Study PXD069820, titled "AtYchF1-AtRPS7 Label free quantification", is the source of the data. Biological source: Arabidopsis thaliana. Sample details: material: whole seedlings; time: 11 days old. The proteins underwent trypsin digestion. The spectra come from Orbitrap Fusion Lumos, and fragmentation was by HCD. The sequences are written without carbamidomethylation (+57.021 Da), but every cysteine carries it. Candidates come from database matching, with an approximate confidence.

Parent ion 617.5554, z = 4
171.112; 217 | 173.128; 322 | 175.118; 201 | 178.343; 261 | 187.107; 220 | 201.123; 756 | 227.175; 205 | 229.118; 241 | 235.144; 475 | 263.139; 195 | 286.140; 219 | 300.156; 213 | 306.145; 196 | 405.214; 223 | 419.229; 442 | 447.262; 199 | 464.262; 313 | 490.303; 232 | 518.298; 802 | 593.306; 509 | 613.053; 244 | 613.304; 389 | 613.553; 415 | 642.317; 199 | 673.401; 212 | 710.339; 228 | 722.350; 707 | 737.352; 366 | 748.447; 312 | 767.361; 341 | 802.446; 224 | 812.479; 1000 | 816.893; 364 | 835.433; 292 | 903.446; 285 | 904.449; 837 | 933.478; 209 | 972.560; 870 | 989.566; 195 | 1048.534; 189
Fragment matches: 642.317 is y6; 710.339 is y12++; 767.361 is y13++; 816.893 is y14++; 464.262 is b5; 593.306 is b6; 722.350 is b7; 835.433 is b8; 1048.534 is b10; 187.107 is y2-NH3; 904.449 is b16-H2O++; 613.053 is precursor-H2O++++; 613.304 is precursor-NH3++++; 286.140 is internal-GVE; 613.553 is precursor-NH3++++ 13C
Best match: HGLGVEEIVNHVMHSWEHATGK (0.90)
Chemical formula: C108H163N33O32S; Monoisotopic mass: 2466.1863 Da; Mass error: +2.5 ppm; Share of listed intensity explained: 38%; Cleavages seen: 7 of 21; Residues whose order the peaks leave open: H1-V5, H11-W16, E17-K22